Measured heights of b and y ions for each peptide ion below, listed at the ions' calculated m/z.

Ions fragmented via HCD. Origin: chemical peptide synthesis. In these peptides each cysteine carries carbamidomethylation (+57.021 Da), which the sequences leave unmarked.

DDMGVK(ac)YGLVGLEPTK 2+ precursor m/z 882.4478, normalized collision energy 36
• 147.113 (14.0) y1
• 231.061 (14.0) b2
• 248.160 (19.0) y2
• 345.213 (100.0) y3
• 362.102 (14.0) b3
• 419.123 (40.0) b4
• 474.256 (17.0) y4
• 518.192 (10.0) b5
• 587.340 (5.0) y5
• 644.361 (35.0) y6
• 688.297 (2.0) b6
• 743.430 (14.0) y7
• 851.360 (2.0) b7
• 856.514 (5.0) y8
• 913.535 (30.0) y9
• 1076.599 (24.0) y10
• 1246.704 (16.0) y11
• 1402.794 (2.0) y13

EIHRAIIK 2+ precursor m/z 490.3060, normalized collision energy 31
• 147.113 (100.0) y1
• 243.134 (13.0) b2
• 260.197 (44.0) y2
• 304.169 (15.0) b5^2
• 360.711 (38.0) b6^2
• 369.243 (47.0) y6^2
• 373.281 (3.0) y3
• 380.193 (7.0) b3
• 417.253 (15.0) b7^2
• 425.785 (23.0) y7^2
• 444.318 (5.0) y4
• 536.294 (6.0) b4
• 600.419 (13.0) y5
• 607.331 (18.0) b5
• 720.415 (67.0) b6
• 737.478 (34.0) y6
• 833.499 (56.0) b7

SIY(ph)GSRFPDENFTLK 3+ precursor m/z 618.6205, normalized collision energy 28
• 147.113 (5.0) y1
• 201.123 (9.0) b2
• 260.197 (4.0) y2
• 361.245 (1.0) y3
• 444.153 (3.0) b3
• 482.243 (1.0) y8^2
• 673.774 (1.0) b11^2
• 677.344 (3.0) y11^2
• 705.854 (14.0) y12^2
• 751.398 (3.0) y6
• 827.369 (100.0) y13^2
• 883.911 (2.0) y14^2
• 891.376 (1.0) b7
• 963.478 (4.0) y8
• 1110.547 (1.0) y9

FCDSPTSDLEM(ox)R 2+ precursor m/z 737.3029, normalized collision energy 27
• 175.119 (6.0) y1
• 308.106 (72.0) b2
• 322.154 (9.0) y2
• 423.133 (38.0) b3
• 434.197 (2.0) y7^2
• 451.197 (10.0) y3
• 482.724 (12.0) y8^2
• 510.165 (34.0) b4
• 526.240 (5.0) y9^2
• 564.281 (13.0) y4
• 607.218 (2.0) b5
• 663.769 (15.0) y11^2
• 679.308 (10.0) y5
• 708.266 (3.0) b6
• 766.340 (15.0) y6
• 867.388 (12.0) y7
• 910.325 (2.0) b8
• 964.440 (100.0) y8
• 1023.409 (1.0) b9
• 1051.472 (34.0) y9
• 1152.451 (1.0) b10
• 1166.499 (61.0) y10
• 1326.530 (3.0) y11

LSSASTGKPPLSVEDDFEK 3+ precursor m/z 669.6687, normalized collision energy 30
• 147.113 (19.0) y1
• 201.123 (49.0) b2
• 276.155 (7.0) y2
• 288.155 (6.0) b3
• 359.193 (7.0) b4
• 423.224 (12.0) y3
• 538.251 (14.0) y4
• 589.782 (6.0) y10^2
• 638.309 (73.0) y11^2
• 653.278 (10.0) y5
• 702.356 (9.0) y12^2
• 730.867 (15.0) y13^2
• 732.389 (7.0) b8
• 781.391 (20.0) y14^2
• 824.907 (62.0) y15^2
• 829.441 (4.0) b9
• 860.425 (21.0) y16^2
• 881.389 (10.0) y7
• 903.941 (64.0) y17^2
• 947.457 (52.0) y18^2
• 968.421 (30.0) y8
• 1081.505 (5.0) y9
• 1178.558 (17.0) y10
• 1275.610 (100.0) y11